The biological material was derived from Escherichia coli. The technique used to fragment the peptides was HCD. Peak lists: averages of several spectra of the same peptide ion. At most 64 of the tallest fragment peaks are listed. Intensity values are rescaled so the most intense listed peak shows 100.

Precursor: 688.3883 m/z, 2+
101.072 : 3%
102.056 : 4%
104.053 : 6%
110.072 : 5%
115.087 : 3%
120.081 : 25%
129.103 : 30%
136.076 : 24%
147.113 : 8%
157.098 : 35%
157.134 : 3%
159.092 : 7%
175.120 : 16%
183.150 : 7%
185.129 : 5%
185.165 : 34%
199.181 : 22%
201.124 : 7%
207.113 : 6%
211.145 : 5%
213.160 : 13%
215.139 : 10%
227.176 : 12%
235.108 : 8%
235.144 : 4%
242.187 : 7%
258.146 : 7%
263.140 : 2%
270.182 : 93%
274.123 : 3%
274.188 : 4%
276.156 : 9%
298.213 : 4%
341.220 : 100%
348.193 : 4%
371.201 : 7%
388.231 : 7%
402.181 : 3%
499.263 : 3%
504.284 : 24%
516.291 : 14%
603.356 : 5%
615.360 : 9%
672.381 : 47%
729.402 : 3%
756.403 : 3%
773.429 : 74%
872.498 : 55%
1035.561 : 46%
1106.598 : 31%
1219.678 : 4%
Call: [Carbamyl]-LIAYVTGVQNVR
P(correct): 0.99
PTMs: carbamylation on the N-terminus
Elemental formula: C61H102N18O18
Theoretical neutral mass: 1374.7619 Da
Source protein: Asparagine--tRNA ligase (asnS, P0A8M0)
Protein's organism: Escherichia coli
Fragment assignments: 175.120: y1 +R, 274.188: y2 +V, 388.231: y3 +N, 516.291: y4 +Q, 615.360: y5 +V, 672.381: y6 +G, 773.429: y7 +T, 872.498: y8 +V, 1035.561: y9 +Y, 1106.598: y10 +A, 1219.678: y11 +I, 157.098: b1 +[Carbamyl]-L, 270.182: b2 +I, 341.220: b3 +A, 504.284: b4 +Y, 603.356: b5 +V, 371.201: y3-NH3, 499.263: y4-NH3, 756.403: y7-NH3, 129.103: a1, 242.187: a2, 157.134: IA-CO internal, 185.129: IA internal, 201.124: VT internal, 207.113: AY-CO internal, 235.108: AY internal, 235.144: YV-CO internal, 258.146: VTG internal, 263.140: YV internal, 348.193: IAY internal, 101.072: Q immonium, 136.076: Y immonium